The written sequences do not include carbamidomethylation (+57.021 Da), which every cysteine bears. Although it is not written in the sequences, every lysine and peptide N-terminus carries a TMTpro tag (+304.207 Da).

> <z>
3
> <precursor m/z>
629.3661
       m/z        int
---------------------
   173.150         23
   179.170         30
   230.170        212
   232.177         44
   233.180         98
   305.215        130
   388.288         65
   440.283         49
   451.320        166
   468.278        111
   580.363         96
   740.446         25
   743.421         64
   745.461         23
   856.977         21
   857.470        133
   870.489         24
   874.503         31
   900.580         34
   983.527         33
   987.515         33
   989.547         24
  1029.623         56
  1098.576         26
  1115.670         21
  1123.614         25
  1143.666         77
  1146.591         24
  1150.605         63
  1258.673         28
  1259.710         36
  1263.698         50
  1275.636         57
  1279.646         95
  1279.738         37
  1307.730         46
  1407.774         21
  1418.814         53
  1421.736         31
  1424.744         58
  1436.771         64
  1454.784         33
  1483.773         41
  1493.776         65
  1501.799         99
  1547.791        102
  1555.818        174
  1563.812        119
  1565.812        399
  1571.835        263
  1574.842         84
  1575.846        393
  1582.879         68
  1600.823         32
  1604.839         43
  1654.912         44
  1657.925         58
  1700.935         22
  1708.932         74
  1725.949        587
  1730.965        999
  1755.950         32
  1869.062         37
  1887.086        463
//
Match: YKENYEK [strong]
Error: -0.1 ppm | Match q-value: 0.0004 | Source protein: Nebulin-related-anchoring protein (NRAP, A0A9F2R2M4) | Residues: 233-239
Labelled peaks: {"305.215": "whole tag", "440.283": "a1", "451.320": "y1", "468.278": "b1", "580.363": "y2", "743.421": "y3", "857.470": "y4", "900.580": "b2", "1029.623": "b3", "1115.670": "a4", "1143.666": "b4", "1418.814": "y6"}

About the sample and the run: Species of origin: Python bivittatus. Conditions of this sample: material: heart ventricle tissue; mixed: pooled feeding timepoints (TMT multiplex). The protease here was trypsin. The mass spectrometer used for acquisition was Q Exactive HF-X. Peaks come from MaxQuant's processed lists, in which most multiply charged fragments are given as 1+.